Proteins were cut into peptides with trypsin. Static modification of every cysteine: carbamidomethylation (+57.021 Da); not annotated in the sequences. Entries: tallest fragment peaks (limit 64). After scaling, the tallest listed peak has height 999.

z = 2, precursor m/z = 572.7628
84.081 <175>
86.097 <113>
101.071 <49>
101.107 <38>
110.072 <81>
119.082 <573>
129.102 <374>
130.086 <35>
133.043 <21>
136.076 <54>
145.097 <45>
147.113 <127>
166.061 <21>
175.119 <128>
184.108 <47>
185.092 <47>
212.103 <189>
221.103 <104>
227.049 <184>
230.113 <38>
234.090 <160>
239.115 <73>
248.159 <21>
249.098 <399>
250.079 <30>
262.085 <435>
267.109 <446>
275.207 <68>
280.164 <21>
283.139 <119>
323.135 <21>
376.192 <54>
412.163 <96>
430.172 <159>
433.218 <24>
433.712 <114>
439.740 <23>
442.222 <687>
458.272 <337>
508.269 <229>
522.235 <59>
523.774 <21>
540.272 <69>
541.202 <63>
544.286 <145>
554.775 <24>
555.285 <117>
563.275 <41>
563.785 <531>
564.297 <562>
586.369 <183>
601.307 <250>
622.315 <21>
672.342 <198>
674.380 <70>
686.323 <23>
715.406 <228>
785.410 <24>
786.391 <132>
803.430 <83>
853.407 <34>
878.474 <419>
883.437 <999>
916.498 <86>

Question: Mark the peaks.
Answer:
| m/z | ion |
|---|---|
| 175.12 | y1 +R |
| 376.19 | y4 +GGS |
| 544.29 | y6 +PA |
| 601.31 | y7 +G |
| 672.34 | y8 +A |
| 786.39 | y9 +N |
| 883.44 | y10 +P |
| 442.22 | y10++ |
| 522.24 | y11++ +C |
| 262.09 | b2 +TC |
| 433.22 | y10-H2O++ |
| 433.71 | y10-NH3++ |
| 234.09 | a2 |
| 283.14 | PNA internal |
| 133.04 | immonium C(cam) |

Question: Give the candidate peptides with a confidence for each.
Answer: TCPNAGPAGGSR
Match confidence: 99%
Looks chimeric with: EHYEKPSVR, charge 2, m/z 572.79; its peaks: b2 267.11, b3 430.17, y4 458.27, y5 586.37, y6 715.41, y7 878.47